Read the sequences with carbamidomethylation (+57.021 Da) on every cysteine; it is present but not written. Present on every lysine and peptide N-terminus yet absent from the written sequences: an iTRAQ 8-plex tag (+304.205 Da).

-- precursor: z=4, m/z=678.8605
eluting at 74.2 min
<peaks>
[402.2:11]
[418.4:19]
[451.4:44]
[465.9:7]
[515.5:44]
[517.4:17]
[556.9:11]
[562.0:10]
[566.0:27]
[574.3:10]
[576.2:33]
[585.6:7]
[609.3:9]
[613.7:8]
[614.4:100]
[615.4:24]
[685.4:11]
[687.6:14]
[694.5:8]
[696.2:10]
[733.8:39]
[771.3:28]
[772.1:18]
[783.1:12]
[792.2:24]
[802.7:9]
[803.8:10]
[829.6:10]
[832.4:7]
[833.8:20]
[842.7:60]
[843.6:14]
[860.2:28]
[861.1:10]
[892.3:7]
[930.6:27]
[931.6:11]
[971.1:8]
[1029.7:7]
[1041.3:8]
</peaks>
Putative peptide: IVGLDQVTGM(ox)TETAFGSAYK
Certainty: 0.99
Mods: oxidation on M10
Chemical formula: C106[13C]14H194N28[15N]2O38S
Precursor mass error: -6.4 ppm
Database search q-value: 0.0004
Protein: Myosin-10 (Myh10, Q9JLT0)
Residues: 625-644
Measured neutral mass: 2711.413 Da
Order not shown by the fragments: G3-L4, G9-F15
Ions assigned:
ion	m/z
b1	418.4
y1	451.4
b6 2+	465.9
b7 2+	515.5
b2	517.4
y2	614.4
y2 13C	615.4
y3	685.4
b4	687.6
b12 2+ or y12-H2O 2+	783.1
y12 2+	792.2
b5	802.7
y5	829.6
b13 2+ or y13-H2O 2+	833.8
y13 2+	842.7
b14-H2O 2+	860.2
y14 2+	892.3
b6	930.6
b6 13C	931.6
b16 2+	971.1
b7	1029.7
b18-H2O 2+	1041.3

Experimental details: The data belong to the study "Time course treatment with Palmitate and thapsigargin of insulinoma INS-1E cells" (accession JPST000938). Source species: Rattus rattus. Proteins were digested with trypsin. The instrument was LTQ Orbitrap Velos, and the fragmentation method was CID. Expect fragment mass errors of up to 0.5 m/z.